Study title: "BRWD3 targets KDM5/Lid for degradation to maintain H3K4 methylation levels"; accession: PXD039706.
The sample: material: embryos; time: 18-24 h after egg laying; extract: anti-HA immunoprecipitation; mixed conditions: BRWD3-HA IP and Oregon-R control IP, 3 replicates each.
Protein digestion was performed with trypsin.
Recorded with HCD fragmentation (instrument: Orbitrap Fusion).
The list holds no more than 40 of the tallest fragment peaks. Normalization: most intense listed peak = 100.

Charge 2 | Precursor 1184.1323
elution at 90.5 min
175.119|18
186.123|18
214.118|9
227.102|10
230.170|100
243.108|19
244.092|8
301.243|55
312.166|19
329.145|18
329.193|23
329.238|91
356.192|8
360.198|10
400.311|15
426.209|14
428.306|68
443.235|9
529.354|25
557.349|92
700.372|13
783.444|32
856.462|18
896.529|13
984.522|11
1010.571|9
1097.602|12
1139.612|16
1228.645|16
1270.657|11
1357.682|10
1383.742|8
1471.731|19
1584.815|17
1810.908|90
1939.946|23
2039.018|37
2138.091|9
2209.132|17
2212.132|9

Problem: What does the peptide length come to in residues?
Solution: A total of 20 residues.

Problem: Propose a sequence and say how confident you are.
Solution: [TMT6plex]-VVEPEINEMLQGVGSLNPGR (confidence 0.99)

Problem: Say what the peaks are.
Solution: whole tag at 230.170, b3 at 557.349, b1 at 329.238, y17 at 1810.908, b2 at 428.306, a1 at 301.243, y19 at 2039.018, b5 at 783.444, a3 at 529.354, y18 at 1939.946, y3 at 329.193, y14 at 1471.731, y3-NH3 at 312.166, y1 at 175.119, y9 at 856.462, y15 at 1584.815, y12 at 1228.645, b8 at 1139.612, a2 at 400.311, y4-NH3 at 426.209, y7 at 700.372, b6 at 896.529, y11 at 1097.602, y10 at 984.522, b9 at 1270.657, y13 at 1357.682, EP internal at 227.102, y4 at 443.235, b7 at 1010.571, GVG internal at 214.118, NE internal at 244.092, b10 at 1383.742

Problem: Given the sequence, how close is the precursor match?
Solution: The calculated value is m/z 1184.1306, and the resulting error is +1.4 ppm.

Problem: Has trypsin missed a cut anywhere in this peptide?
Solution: It has none.

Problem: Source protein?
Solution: La-related protein 1 (larp, Q9VAW5), residues 1484 to 1503 (shared; other genes: 1).

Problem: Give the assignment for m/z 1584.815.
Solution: The signal at m/z 1584.815 corresponds to y15, namely the last 15 residues (INEMLQGVGSLNPGR), charge 1+.